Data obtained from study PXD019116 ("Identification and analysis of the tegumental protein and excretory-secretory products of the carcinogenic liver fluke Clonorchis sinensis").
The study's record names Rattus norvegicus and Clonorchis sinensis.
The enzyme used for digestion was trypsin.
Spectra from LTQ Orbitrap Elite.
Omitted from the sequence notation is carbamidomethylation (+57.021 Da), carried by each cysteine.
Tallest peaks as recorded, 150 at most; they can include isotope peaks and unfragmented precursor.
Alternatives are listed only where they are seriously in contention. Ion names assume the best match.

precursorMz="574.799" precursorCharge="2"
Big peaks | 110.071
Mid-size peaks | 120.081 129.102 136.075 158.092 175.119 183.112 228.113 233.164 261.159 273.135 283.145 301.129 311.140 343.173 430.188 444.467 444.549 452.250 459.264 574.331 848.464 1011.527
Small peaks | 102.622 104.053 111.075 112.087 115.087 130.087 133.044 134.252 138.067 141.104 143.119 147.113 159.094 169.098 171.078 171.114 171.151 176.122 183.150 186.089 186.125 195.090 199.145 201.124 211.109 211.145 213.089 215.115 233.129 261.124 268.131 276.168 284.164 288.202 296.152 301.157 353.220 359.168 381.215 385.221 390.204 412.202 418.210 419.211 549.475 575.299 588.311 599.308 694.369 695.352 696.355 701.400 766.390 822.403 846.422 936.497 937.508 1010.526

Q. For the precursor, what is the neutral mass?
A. With 1.00728 as the proton mass, (m/z − 1.00728) × 2 = 1147.583 Da.

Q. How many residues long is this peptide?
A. 9 residues long.

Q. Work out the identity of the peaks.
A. 175.119 [y1], 459.264 [y4], 588.311 [y5], 701.400 [y6], 848.464 [y7], 1011.527 [y8], 301.129 [b2], 158.092 [y1-NH3], 343.173 [y3-NH3], 430.188 [b3-H2O], 273.135 [a2], 186.089 [int. NA], 233.164 [int. FI-CO], 261.159 [int. FI], 283.145 [int. YF-CO], 311.140 [int. YF], 390.204 [int. FIE], 110.071 [imm(H)], 112.087 [imm(R-NH3)], 120.081 [imm(F)], 136.075 [imm(Y)], 111.075 [imm(H) 13C], 176.122 [y1 13C]

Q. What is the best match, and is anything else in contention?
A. HYFIEVNAR - 0.99

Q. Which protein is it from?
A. Pyruvate carboxylase (CSKR_100146, A0A8T1LZE6, Clonorchis sinensis), residues 327 to 335; the same sequence is also encoded elsewhere (other genes: 1).